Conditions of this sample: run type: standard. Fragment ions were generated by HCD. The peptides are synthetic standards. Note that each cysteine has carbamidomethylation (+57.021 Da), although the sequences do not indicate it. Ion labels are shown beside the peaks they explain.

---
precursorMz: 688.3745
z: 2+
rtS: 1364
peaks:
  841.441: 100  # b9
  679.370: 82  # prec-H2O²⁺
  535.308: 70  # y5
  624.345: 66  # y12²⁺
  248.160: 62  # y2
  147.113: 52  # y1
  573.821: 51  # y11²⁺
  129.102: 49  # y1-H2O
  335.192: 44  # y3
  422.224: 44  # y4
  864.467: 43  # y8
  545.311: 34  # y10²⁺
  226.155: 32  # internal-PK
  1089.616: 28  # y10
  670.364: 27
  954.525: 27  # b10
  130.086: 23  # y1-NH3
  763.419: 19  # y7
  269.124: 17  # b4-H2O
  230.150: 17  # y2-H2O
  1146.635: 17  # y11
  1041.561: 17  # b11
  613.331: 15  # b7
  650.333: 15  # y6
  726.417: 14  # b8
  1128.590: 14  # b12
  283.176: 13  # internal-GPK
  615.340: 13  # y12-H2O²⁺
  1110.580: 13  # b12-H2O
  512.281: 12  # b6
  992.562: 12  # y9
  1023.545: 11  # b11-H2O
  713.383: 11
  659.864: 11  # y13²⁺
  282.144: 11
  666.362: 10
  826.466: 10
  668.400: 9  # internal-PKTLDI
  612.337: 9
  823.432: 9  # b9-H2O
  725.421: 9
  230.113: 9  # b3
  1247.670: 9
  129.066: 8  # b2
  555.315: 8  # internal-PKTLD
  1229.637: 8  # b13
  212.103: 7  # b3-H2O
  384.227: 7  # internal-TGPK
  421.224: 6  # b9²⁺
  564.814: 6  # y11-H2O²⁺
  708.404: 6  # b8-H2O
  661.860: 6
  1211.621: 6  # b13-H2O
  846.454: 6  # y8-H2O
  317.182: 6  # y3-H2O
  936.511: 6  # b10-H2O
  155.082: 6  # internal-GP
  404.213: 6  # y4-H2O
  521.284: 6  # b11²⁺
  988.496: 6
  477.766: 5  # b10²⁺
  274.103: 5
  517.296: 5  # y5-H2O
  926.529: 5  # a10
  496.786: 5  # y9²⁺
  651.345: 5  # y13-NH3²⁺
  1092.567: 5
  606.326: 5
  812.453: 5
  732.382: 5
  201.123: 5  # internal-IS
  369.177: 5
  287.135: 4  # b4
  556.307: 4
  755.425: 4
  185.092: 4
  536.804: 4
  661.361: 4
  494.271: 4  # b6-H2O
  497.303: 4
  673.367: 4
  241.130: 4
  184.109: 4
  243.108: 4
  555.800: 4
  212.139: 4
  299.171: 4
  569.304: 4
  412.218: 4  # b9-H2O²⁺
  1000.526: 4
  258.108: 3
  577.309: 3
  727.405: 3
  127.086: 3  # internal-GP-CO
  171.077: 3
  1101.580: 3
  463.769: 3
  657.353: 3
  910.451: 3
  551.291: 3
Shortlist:
1) GATGPKTLDISSTK - 99%
Calculated mass: 1374.7355 Da | Precursor mass error: -0.7 ppm | Cleavages seen: 13 of 13 | Neutral mass: 1374.734 Da | Order taken from the database: none